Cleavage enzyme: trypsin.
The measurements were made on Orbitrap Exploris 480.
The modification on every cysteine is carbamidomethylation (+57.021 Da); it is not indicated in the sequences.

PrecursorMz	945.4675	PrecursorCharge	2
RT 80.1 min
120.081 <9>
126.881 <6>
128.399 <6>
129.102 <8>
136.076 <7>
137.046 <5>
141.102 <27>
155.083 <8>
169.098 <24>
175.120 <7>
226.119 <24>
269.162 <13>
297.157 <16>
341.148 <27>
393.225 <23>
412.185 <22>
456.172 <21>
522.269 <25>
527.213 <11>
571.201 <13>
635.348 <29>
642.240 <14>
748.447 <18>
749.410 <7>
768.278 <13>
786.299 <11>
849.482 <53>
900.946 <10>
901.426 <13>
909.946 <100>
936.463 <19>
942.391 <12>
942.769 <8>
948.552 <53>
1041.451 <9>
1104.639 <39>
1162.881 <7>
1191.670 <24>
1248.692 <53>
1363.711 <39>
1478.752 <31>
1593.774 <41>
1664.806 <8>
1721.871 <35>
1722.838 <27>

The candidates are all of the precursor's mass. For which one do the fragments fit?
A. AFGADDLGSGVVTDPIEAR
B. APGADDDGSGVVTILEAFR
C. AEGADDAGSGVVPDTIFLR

Option B.

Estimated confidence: confident
Peaks accounted for: 120.081 -> imm(F), 141.102 -> a2+, 155.083 -> int(PG), 169.098 -> b2+, 175.120 -> y1+, 226.119 -> b3+, 269.162 -> a4+, 297.157 -> b4+, 341.148 -> int(PGAD), 393.225 -> y3+, 412.185 -> b5+, 456.172 -> int(PGADD), 522.269 -> y4+, 527.213 -> b6+, 571.201 -> int(PGADDD), 635.348 -> y5+, 642.240 -> b7+, 748.447 -> y6+, 768.278 -> b9-H2O+, 786.299 -> b9+, 849.482 -> y7+, 900.946 -> y18-H2O++, 901.426 -> y18-NH3++, 909.946 -> y18++, 936.463 -> parent-H2O++, 942.391 -> b11+, 948.552 -> y8+, 1041.451 -> b12+, 1104.639 -> y10+, 1191.670 -> y11+, 1248.692 -> y12+, 1363.711 -> y13+, 1478.752 -> y14+, 1593.774 -> y15+, 1664.806 -> y16+